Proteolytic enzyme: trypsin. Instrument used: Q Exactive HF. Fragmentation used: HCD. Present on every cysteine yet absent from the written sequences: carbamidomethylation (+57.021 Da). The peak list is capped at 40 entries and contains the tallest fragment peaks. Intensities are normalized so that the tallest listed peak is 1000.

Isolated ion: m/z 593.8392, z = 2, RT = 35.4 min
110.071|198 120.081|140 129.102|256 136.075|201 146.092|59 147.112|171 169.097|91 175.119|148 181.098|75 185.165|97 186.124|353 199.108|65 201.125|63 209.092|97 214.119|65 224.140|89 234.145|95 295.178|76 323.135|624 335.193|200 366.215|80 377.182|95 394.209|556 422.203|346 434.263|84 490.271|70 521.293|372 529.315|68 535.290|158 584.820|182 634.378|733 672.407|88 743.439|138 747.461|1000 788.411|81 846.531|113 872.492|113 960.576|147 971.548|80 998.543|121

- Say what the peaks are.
  147.112 -> y1 | 234.145 -> y2 | 335.193 -> y3 | 434.263 -> y4 | 521.293 -> y5 | 634.378 -> y6 | 747.461 -> y7 | 846.531 -> y8 | 960.576 -> y9 | 529.315 -> y10^2+ | 129.102 -> y1-18 | 209.092 -> b2-18 | 323.135 -> b3-18 | 422.203 -> b4-18 | 535.290 -> b5-18 | 199.108 -> a2 | 186.124 -> int. NV-28 | 201.125 -> int. LS | 214.119 -> int. NV

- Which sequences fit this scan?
  - EPNVILSVTSK	high